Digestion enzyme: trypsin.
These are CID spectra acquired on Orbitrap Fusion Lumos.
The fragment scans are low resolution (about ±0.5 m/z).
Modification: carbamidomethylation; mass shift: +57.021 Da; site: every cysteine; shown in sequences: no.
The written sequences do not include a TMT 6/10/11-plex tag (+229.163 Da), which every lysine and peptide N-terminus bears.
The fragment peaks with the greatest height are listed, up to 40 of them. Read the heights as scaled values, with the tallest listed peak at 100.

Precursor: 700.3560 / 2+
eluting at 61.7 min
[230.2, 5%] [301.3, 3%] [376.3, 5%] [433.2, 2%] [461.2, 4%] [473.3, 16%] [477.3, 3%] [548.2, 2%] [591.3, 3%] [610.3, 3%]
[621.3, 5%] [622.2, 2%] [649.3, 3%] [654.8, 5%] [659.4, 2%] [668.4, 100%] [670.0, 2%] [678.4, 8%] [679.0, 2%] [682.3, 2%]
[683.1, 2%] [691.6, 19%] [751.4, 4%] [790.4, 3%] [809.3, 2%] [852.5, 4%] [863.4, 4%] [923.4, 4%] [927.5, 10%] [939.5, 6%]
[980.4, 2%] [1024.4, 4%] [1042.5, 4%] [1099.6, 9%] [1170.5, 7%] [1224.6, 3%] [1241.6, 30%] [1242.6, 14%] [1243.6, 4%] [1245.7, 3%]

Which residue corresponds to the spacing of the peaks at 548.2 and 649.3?
The peaks are 101.1 apart, matching threonine (T) with residue mass 101.0.

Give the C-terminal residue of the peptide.
Lysine [K].

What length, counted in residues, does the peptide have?
Peptide length = 8 residues.

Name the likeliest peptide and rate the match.
ACSTCNTK
How sure: 99%

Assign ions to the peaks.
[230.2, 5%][none] [301.3, 3%][b1] [376.3, 5%][y1] [433.2, 2%][a2] [461.2, 4%][b2] [473.3, 16%][none] [477.3, 3%][y2] [548.2, 2%][b3] [591.3, 3%][y3] [610.3, 3%][none]
[621.3, 5%][a4] [622.2, 2%][none] [649.3, 3%][b4] [654.8, 5%][none] [659.4, 2%][none] [668.4, 100%][none] [670.0, 2%][none] [678.4, 8%][none] [679.0, 2%][none] [682.3, 2%][none]
[683.1, 2%][none] [691.6, 19%][precursor-H2O++] [751.4, 4%][y4] [790.4, 3%][none] [809.3, 2%][b5] [852.5, 4%][y5] [863.4, 4%][none] [923.4, 4%][b6] [927.5, 10%][none] [939.5, 6%][y6]
[980.4, 2%][none] [1024.4, 4%][b7] [1042.5, 4%][none] [1099.6, 9%][y7] [1170.5, 7%][none] [1224.6, 3%][none] [1241.6, 30%][none] [1242.6, 14%][none] [1243.6, 4%][none] [1245.7, 3%][none]

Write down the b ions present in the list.
b1, b2, b3, b4, b5, b6 and b7.

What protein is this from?
LIM and senescent cell antigen-like-containing domain protein (RGD1560732_predicted, A6K3T2), residues 358 to 365; the same sequence is also encoded elsewhere (other genes: 1).

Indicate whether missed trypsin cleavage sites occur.
No missed cleavages.